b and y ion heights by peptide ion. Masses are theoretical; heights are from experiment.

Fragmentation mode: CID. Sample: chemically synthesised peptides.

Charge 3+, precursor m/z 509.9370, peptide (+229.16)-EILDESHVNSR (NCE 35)
175.119, 6 [y1]
262.151, 5 [y2]
306.664, 52 [y5++]
350.180, 70 [y6++]
359.213, 11 [b1]
376.194, 58 [y3]
414.702, 29 [y7++]
472.297, 27 [b2]
475.262, 93 [y4]
527.274, 36 [b7++]
528.757, 5 [y9++]
576.809, 17 [b8++]
585.381, 20 [b3]
612.321, 30 [y5]
633.830, 6 [b9++]
677.346, 13 [b10++]
699.353, 17 [y6]
700.408, 100 [b4]
828.396, 7 [y7]
829.450, 43 [b5]
916.482, 30 [b6]
943.423, 4 [y8]

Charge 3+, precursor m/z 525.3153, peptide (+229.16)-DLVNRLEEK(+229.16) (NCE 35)
188.642, 1 [y1++]
345.197, 32 [b1]
376.276, 37 [y1]
414.250, 46 [b5++]
452.277, 5 [y5++]
458.281, 23 [b2]
470.793, 9 [b6++]
505.318, 64 [y2]
509.298, 5 [y6++]
535.314, 43 [b7++]
557.350, 36 [b3]
558.832, 13 [y7++]
599.835, 22 [b8++]
615.374, 100 [y8++]
634.361, 38 [y3]
671.393, 12 [b4]
747.445, 31 [y4]
1069.620, 1 [b7]

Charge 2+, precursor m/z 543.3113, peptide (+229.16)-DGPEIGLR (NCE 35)
175.119, 10 [y1]
288.203, 1 [y2]
345.224, 60 [y3]
371.216, 2 [y7++]
402.219, 8 [b2]
458.309, 84 [y4]
499.271, 6 [b3]
628.314, 88 [b4]
684.404, 9 [y6]
741.398, 100 [b5]
798.419, 33 [b6]
911.504, 23 [b7]

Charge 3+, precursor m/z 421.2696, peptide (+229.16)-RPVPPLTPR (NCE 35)
175.119, 11 [y1]
193.639, 12 [b1++]
242.166, 1 [b2++]
272.172, 8 [y2]
292.182, 47 [y5++]
340.708, 100 [y6++]
373.219, 13 [y3]
386.271, 17 [b1]
388.753, 20 [b5++]
438.769, 2 [y8++]
445.295, 32 [b6++]
483.324, 4 [b2]
486.303, 29 [y4]
495.819, 47 [b7++]
544.345, 12 [b8++]
582.393, 13 [b3]
583.356, 77 [y5]
680.409, 47 [y6]
876.530, 9 [y8]
889.582, 2 [b6]

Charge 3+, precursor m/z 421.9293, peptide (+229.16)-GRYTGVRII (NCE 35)
222.150, 50 [b2++]
303.682, 17 [b3++]
382.716, 17 [b5++]
401.287, 50 [y3]
432.250, 50 [b6++]
489.298, 17 [y8++]
500.355, 33 [y4]
510.301, 17 [b7++]
557.377, 100 [y5]
658.425, 33 [y6]

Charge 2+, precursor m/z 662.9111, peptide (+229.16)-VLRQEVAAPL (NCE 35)
229.155, 25 [y2]
300.192, 4 [y3]
329.239, 2 [b1]
428.266, 15 [b5++]
442.323, 1 [b2]
477.800, 9 [b6++]
498.795, 5 [y9++]
513.319, 45 [b7++]
548.837, 100 [b8++]
597.364, 19 [b9++]
598.424, 3 [b3]
855.525, 4 [b5]
883.500, 2 [y8]
954.593, 6 [b6]
996.584, 5 [y9]
1025.630, 14 [b7]
1096.668, 61 [b8]

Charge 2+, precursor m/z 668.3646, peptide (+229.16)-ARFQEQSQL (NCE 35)
260.160, 2 [y2]
301.207, 3 [b1]
347.193, 3 [y3]
366.721, 6 [b4++]
431.243, 32 [b5++]
457.308, 11 [b2]
475.251, 2 [y4]
495.272, 37 [b6++]
538.788, 44 [b7++]
602.817, 100 [b8++]
732.435, 13 [b4]
861.478, 24 [b5]
879.421, 2 [y7]
989.537, 22 [b6]
1035.522, 4 [y8]
1076.569, 16 [b7]
1204.627, 2 [b8]

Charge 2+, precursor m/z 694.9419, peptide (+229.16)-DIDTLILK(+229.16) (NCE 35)
345.197, 22 [b1]
376.276, 41 [y1]
458.281, 12 [b2]
489.360, 49 [y2]
573.308, 100 [b3]
602.444, 29 [y3]
674.356, 15 [b4]
715.528, 14 [y4]
787.440, 27 [b5]
816.576, 80 [y5]
900.524, 38 [b6]
931.603, 21 [y6]
1013.608, 29 [b7]
1044.687, 16 [y7]

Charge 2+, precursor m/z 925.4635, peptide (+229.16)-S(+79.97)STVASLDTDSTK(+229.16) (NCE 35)
376.276, 19 [y1]
397.169, 11 [b1]
477.323, 6 [y2]
484.201, 1 [b2]
564.355, 100 [y3]
585.248, 2 [b3]
633.343, 1 [y10++]
679.382, 8 [y4]
684.317, 9 [b4]
727.383, 3 [y12++]
755.354, 28 [b5]
780.430, 75 [y5]
842.386, 3 [b6]
895.457, 38 [y6]
955.470, 4 [b7]
1008.541, 20 [y7]
1070.497, 37 [b8]
1095.573, 46 [y8]
1166.610, 65 [y9]
1171.545, 4 [b9]
1265.679, 17 [y10]
1286.571, 39 [b10]
1366.726, 10 [y11]
1373.604, 1 [b11]
1453.758, 20 [y12]
1474.651, 2 [b12]

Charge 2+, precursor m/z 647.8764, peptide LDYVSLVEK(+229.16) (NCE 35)
376.276, 32 [y1]
392.182, 12 [b3]
491.250, 10 [b4]
505.318, 100 [y2]
533.821, 6 [y7++]
578.282, 8 [b5]
591.334, 3 [y8++]
604.387, 72 [y3]
691.366, 25 [b6]
717.471, 17 [y4]
790.435, 35 [b7]
804.503, 43 [y5]
903.571, 5 [y6]
919.477, 12 [b8]

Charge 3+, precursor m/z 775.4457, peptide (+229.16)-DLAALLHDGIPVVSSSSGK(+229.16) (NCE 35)
345.197, 1 [b1]
376.276, 3 [y1]
539.808, 15 [b8++]
568.319, 56 [b9++]
607.361, 12 [y4]
624.861, 89 [b10++]
694.393, 11 [y5]
713.440, 10 [b5]
722.922, 12 [b12++]
749.907, 3 [y13++]
781.425, 21 [y6]
815.972, 4 [b14++]
826.524, 18 [b6]
859.488, 1 [b15++]
862.991, 1 [y15++]
880.494, 13 [y7]
946.520, 5 [b17++]
963.582, 2 [b7]
975.031, 1 [b18++]
979.562, 3 [y8]
1076.615, 100 [y9]
1078.609, 22 [b8]
1135.631, 1 [b9]
1246.720, 3 [y11]
1248.715, 13 [b10]
1361.747, 2 [y12]

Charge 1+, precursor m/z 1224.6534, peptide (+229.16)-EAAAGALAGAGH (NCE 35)
359.213, 4 [b1]
412.194, 3 [y5]
430.250, 8 [b2]
501.287, 19 [b3]
525.278, 3 [y6]
572.324, 22 [b4]
596.315, 2 [y7]
629.346, 39 [b5]
653.337, 9 [y8]
700.383, 89 [b6]
724.374, 10 [y9]
795.411, 10 [y10]
813.467, 100 [b7]
866.448, 20 [y11]
884.504, 95 [b8]
941.525, 67 [b9]
1012.562, 83 [b10]
1069.584, 81 [b11]

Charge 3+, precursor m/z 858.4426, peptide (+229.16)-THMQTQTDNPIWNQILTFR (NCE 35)
322.187, 8 [y2]
325.205, 1 [y5++]
331.218, 3 [b1]
364.192, 3 [b4++]
414.715, 2 [b5++]
423.235, 40 [y3]
446.256, 1 [y7++]
468.277, 6 [b2]
478.745, 11 [b6++]
529.269, 9 [b7++]
536.319, 36 [y4]
539.296, 3 [y8++]
586.782, 30 [b8++]
595.838, 1 [y9++]
599.317, 5 [b3]
643.803, 100 [b9++]
649.403, 22 [y5]
692.330, 46 [b10++]
701.385, 6 [y11++]
727.376, 14 [b4]
748.872, 72 [b11++]
758.899, 3 [y12++]
777.462, 19 [y6]
809.423, 7 [y13++]
828.424, 14 [b5]
841.912, 35 [b12++]
873.452, 2 [y14++]
891.505, 47 [y7]
898.933, 12 [b13++]
923.976, 3 [y15++]
956.482, 10 [b6]
962.962, 46 [b14++]
988.005, 2 [y16++]
1019.504, 60 [b15++]
1053.526, 3 [y17++]
1057.530, 3 [b7]
1076.046, 85 [b16++]
1077.584, 96 [y8]
1126.570, 22 [b17++]
1172.557, 12 [b8]
1190.668, 8 [y9]
1200.104, 13 [b18++]
1286.600, 22 [b9]
1287.721, 41 [y10]
1401.764, 8 [y11]
1496.736, 3 [b11]
1516.791, 2 [y12]
1617.838, 2 [y13]